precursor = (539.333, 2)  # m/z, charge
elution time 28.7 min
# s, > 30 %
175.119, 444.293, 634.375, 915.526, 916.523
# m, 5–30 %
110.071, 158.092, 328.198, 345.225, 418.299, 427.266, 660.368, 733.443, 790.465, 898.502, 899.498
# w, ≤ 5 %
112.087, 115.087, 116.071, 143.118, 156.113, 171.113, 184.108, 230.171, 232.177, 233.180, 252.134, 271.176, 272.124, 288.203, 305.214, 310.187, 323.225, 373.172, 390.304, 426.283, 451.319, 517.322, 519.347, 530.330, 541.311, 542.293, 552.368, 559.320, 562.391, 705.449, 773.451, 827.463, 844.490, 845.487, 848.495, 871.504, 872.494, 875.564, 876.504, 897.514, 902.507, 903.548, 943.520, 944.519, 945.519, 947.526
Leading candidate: [+304.2071]-LTDVGIR
ID confidence: 95%
Not ruled out: -
Modified residues: a TMTpro tag on the N-terminus | Elemental formula: C41[13C]7H85N11[15N]2O14 | Bond coverage: 6 of 6 | Precursor neutral mass: 1076.651 Da | Order not shown by the fragments: none
Fragment ions: 112.087 imm(R-NH3); 143.118 internal-GI-CO; 158.092 y1-NH3; 171.113 internal-GI; 175.119 y1; 271.176 y2-NH3; 272.124 internal-DVG; 288.203 y2; 305.214 tag ion; 328.198 y3-NH3; 345.225 y3; 373.172 internal-TDVG; 390.304 a1; 418.299 b1; 426.283 y4-H2O; 427.266 y4-NH3; 444.293 y4; 519.347 b2; 530.330 precursor-H2O++; 541.311 y5-H2O; 542.293 y5-NH3; 559.320 y5; 634.375 b3; 660.368 y6; 705.449 a4; 733.443 b4; 790.465 b5; 903.548 b6

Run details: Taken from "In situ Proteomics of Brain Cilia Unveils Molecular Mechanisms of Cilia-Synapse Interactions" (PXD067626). Sample organism: Mus musculus. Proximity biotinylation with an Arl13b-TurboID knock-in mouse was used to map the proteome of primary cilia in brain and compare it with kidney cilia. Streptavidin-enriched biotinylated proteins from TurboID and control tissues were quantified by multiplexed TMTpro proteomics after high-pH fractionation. Sample conditions: extract: streptavidin-enriched biotinylated proteins; fraction: fraction 5. Protease: trypsin. Peptides were fragmented with HCD.